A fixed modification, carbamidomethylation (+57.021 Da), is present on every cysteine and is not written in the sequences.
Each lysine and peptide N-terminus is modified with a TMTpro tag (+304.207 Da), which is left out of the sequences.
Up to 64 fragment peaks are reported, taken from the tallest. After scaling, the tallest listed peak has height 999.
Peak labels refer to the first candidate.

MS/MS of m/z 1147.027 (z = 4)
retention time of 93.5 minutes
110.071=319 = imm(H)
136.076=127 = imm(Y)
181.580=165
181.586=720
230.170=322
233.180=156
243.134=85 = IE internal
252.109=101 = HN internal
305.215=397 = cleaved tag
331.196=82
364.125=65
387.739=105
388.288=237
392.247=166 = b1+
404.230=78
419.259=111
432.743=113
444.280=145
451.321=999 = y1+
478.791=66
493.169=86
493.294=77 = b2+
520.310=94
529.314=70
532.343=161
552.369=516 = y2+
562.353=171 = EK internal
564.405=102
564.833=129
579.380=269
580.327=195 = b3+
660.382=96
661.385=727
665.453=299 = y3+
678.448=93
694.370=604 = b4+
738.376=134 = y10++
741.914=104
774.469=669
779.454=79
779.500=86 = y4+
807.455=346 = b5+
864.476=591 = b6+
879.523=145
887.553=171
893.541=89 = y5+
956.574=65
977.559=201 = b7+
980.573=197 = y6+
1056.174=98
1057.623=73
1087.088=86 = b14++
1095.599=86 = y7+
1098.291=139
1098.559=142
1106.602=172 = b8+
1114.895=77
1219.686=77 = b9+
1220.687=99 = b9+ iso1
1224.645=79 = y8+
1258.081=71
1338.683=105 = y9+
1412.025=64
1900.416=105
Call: STSNIGIELYDNEKNS[Phospho]DDS[Phospho]CVHNEDSNNLTK
Certainty: fairly high
Runners-up: STSNIGIELY[Phospho]DNEKNSDDS[Phospho]CVHNEDSNNLTK (very low); STSNIGIELY[Phospho]DNEKNS[Phospho]DDSCVHNEDSNNLTK (very low)
Too few site-determining ions to place the modification firmly.
Modified residues: phosphorylation on S16 and phosphorylation on S19
Calculated monoisotopic mass: 4584.0822 Da
Observed mass: 4584.079 Da
Order not shown by the fragments: Y10-K14, N15-V21

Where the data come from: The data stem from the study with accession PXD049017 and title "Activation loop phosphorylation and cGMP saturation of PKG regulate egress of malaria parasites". Source species: Plasmodium falciparum 3D7. Conditions of this sample: strain: 3D7; material: schizonts; treatment: compound 2 for 2 h then washout for 15 min; extract: phosphopeptides (SMOAC TiO2 and Fe-NTA), high pH reversed-phase fraction; tmt mix: PKG-GFP control, pkg T695A and pkg T695E lines (rapamycin treated), 3 biological x 2 technical replicates; fraction: 4. Digestion enzyme: trypsin. MS/MS on Orbitrap Eclipse, fragmentation by HCD.